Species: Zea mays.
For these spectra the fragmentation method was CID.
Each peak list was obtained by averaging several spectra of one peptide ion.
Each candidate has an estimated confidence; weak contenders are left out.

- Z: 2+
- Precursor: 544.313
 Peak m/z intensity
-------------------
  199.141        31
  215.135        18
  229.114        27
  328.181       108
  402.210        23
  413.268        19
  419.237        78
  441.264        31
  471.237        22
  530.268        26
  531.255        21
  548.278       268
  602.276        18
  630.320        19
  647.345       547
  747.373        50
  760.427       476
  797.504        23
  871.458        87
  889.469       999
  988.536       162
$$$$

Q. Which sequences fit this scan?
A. {"VVEIVEMLR": "confident, 99%"}

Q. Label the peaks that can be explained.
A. 199.14 (b_2); 229.11 (int. VE); 328.18 (b_3); 402.21 (y_3-NH3); 413.27 (a_4); 419.24 (y_3); 441.26 (b_4); 471.24 (int. EIVE); 530.27 (y_4-H2O); 531.26 (y_4-NH3); 548.28 (y_4); 630.32 (y_5-NH3); 647.35 (y_5); 760.43 (y_6); 871.46 (y_7-H2O); 889.47 (y_7); 988.54 (y_8)

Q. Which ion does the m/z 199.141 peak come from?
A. For m/z 199.141, the assignment is b_2: the first 2 residues (VV), charge 1+.

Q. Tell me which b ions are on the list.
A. b2, b3 and b4.